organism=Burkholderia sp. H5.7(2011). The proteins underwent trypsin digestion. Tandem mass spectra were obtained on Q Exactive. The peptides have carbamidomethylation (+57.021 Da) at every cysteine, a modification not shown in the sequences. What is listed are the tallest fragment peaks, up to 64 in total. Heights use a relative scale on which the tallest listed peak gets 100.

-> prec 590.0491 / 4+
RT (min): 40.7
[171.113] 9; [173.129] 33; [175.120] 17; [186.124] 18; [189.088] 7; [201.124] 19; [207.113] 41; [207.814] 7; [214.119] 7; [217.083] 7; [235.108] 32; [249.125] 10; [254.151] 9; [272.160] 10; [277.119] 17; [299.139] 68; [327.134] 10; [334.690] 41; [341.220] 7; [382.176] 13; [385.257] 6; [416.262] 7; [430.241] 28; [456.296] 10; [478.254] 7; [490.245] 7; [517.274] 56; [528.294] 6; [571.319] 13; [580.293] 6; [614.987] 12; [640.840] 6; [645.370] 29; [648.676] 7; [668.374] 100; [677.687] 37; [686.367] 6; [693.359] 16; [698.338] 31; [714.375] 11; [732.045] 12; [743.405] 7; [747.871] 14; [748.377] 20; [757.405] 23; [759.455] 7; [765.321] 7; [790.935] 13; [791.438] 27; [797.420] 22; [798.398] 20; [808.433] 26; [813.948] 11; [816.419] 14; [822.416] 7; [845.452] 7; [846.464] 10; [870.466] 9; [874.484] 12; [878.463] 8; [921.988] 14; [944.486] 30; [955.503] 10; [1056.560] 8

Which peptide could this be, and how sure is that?
YYSTSEIKDLTTFYKSPTGR
Chance of being right: 99%
Runners-up: none in contention

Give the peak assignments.
ion	m/z
y1	175.120
y4	430.241
y5	517.274
y6	645.370
y7	808.433
y8	955.503
y8^2	478.254
y9	1056.560
y12^2	693.359
y13^2	757.405
y14^2	813.948
y15^2	878.463
y16^2	921.988
y16^3	614.987
y17^3	648.676
y18^3	677.687
y19^3	732.045
b2	327.134
y4-NH3^2	207.113
a2	299.139

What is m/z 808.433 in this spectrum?
The peak at m/z 808.433 is assigned to y7, which represents the last 7 residues (YKSPTGR), charge 1+.

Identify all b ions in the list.
b2.

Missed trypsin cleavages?
Yes: after K8 and K15 (2 in all).

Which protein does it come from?
DUF2059 domain-containing protein (VL15_26780, A0A0J5WEB7, Burkholderia cepacia), residues 136 to 155 (shared; other genes: 2).